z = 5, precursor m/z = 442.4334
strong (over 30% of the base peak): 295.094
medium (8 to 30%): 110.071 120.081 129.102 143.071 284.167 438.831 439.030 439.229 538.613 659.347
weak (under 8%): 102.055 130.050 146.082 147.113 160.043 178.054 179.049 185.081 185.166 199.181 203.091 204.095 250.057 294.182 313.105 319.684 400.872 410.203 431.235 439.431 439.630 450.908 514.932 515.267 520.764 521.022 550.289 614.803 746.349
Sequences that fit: {"HKSEIAHRFKDLGEEHFK": "very likely"}
Modified residues: none; Molecular formula: C99H150N30O28; Calculated mass: 2207.1236 Da; Share of listed intensity explained: 39%; Backbone bonds with an ion: 7 of 17; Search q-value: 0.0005; From protein: Albumin (ALB, P02769); Position in protein: 27-44; Organism: Bos taurus; Neutral mass: 2207.131 Da; Residues the ladder does not order: H1-I5, H7-L12, G13-E14
Peak assignments:
y1	147.113
y2	294.182
y3	431.235
y6	746.349
y12(3+)	514.932
y13(3+)	538.613
b14(3+)	550.289
y1-18	129.102
parent-18(5+)	438.831
parent-17(5+)	439.030
immonium E	102.055
immonium H	110.071
immonium F	120.081
parent-17(5+)+i	439.229
parent-17(5+)+2i	439.431
parent-17(5+)+3i	439.630
y12(3+)+i	515.267

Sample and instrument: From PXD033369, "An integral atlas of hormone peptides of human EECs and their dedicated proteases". The sample under study is from Homo sapiens. Conditions of this sample: genotype: wild type. The experiment did not involve protease digestion of the sample. MS used: Orbitrap Exploris 480.